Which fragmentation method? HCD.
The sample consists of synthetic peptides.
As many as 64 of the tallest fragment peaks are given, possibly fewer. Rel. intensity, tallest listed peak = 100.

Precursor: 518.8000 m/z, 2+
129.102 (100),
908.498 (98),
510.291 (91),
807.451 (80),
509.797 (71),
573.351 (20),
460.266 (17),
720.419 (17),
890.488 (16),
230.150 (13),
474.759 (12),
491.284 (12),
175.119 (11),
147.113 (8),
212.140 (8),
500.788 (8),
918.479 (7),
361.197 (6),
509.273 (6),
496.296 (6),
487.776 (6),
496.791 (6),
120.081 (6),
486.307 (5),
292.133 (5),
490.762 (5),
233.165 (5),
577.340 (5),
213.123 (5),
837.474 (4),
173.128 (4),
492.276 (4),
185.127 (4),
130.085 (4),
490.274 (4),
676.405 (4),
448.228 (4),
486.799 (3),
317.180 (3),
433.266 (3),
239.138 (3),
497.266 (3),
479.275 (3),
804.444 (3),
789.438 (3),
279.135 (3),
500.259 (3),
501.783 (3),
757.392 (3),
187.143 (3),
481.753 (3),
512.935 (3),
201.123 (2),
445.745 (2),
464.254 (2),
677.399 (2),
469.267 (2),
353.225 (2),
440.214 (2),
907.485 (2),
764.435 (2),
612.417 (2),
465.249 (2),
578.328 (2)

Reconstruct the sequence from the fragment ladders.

Given a precursor m/z of 518.8000 and a charge of 2+, the neutral mass equals 1035.585 Da.

The y series goes from the C-terminus, and its starting value is water plus a proton (19.018):
y1 175.119: +156.101 = R
y2 361.197: +186.078 = W
y3 460.266: +99.069 = V
y4 573.351: +113.085 = L/I
y5 720.419: +147.068 = F
y6 807.451: +87.032 = S
y7 908.498: +101.047 = T
Last y -> MH+ (whole peptide): 128.09 = K

The b-ion series, read from the N-terminus, with a start of 1.007 (one proton):
b2 230.150: +229.143 = tentatively K + T, order unknown
b3 317.180: +87.030 = S
b4 464.254: +147.074 = F
b5 577.340: +113.086 = L/I
b6 676.405: +99.065 = V
Step from the final b ion to the whole peptide (MH+ - H2O): 342.18 = tentatively R + W, order unknown

With a calculated mass of 1035.587 Da, KTSFIVWR is the matched peptide. These steps cannot tell L from I.

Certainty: 0.99
Interpreted peaks: immonium F 120.081, y1 175.119, b2-H2O 212.140, b2-NH3 213.123, b2 230.150, b3 317.180, y2 361.197, y7-H2O 2+ 445.745, y3 460.266, b4 464.254, p-H2O 2+ 509.797, p-NH3 2+ 510.291, y4 573.351, b5 577.340, b6 676.405, y5 720.419, y6-H2O 789.438, y6 807.451, y7-H2O 890.488, y7 908.498